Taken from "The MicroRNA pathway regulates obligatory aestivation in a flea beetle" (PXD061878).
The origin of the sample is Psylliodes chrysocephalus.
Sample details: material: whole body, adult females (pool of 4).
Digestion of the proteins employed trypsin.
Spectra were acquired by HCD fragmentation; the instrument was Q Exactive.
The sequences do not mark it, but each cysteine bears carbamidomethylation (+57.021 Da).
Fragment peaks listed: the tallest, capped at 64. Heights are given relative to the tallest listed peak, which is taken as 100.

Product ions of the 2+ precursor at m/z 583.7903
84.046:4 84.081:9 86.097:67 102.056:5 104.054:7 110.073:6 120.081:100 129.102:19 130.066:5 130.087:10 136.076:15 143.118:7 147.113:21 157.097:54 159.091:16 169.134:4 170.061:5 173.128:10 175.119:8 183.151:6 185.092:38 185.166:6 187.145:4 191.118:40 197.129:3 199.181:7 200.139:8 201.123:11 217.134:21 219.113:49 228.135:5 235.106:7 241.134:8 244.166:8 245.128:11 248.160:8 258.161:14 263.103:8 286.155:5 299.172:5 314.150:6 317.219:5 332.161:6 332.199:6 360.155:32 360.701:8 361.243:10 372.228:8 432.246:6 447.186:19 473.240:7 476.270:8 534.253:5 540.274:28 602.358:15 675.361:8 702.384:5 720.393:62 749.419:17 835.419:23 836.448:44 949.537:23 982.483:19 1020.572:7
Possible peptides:
1. SPFDPFDLTK (very high)
Modifications: none; Formula: C55H79N11O17; Calculated monoisotopic mass: 1165.5655 Da; Intensity explained: 59%; Bonds covered: 8 of 9; Protein's organism: Psylliodes chrysocephalus; Neutral mass: 1165.566 Da; Peptide ends: one end was not made by the enzyme; Order not fixed by the main ion series: P5-F6
Annotation:
84.08  imm(K-NH3)
86.10  imm(L/I)
120.08  imm(F)
129.10  y1-H2O
130.09  y1-NH3
147.11  y1
157.10  a2
185.09  b2
217.13  int(PF-CO)
235.11  int(FD-CO)
245.13  int(PF)
248.16  y2
263.10  int(FD)
314.15  b3-H2O
332.16  b3
360.16  int(PFD)
360.70  y6++
361.24  y3
447.19  b4
473.24  int(PFDL)
476.27  y4
540.27  y9++
702.38  y6-H2O
720.39  y6
835.42  y7
982.48  y8